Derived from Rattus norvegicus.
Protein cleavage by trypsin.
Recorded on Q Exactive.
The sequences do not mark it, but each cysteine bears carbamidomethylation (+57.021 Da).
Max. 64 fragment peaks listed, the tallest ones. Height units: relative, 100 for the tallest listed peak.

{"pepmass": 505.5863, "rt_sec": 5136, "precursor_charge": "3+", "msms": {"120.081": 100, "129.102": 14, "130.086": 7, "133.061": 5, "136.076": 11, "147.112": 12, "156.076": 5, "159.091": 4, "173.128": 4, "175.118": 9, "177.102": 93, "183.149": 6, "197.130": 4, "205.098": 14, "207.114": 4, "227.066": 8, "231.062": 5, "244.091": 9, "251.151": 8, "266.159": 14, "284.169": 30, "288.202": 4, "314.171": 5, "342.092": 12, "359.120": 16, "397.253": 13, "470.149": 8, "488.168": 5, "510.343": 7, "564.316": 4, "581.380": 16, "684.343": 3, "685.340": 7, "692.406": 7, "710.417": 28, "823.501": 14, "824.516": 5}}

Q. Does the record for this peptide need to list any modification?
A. Negative.

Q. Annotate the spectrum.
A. y1 +K at 147.112 | y2 +H at 284.169 | y3 +L at 397.253 | y4 +L at 510.343 | y5 +A at 581.380 | y6 +E at 710.417 | y7 +I at 823.501 | b2 +GF at 205.098 | y1-H2O at 129.102 | y1-NH3 at 130.086 | y2-H2O at 266.159 | y6-H2O at 692.406 | a2 at 177.102 | internal DD at 231.062 | internal DQ at 244.091 | internal LH at 251.151 | internal IEA at 314.171 | internal DDQ at 359.120 | Imm-F at 120.081

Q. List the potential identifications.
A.
#1 GFEDDQIEALLHK - 99%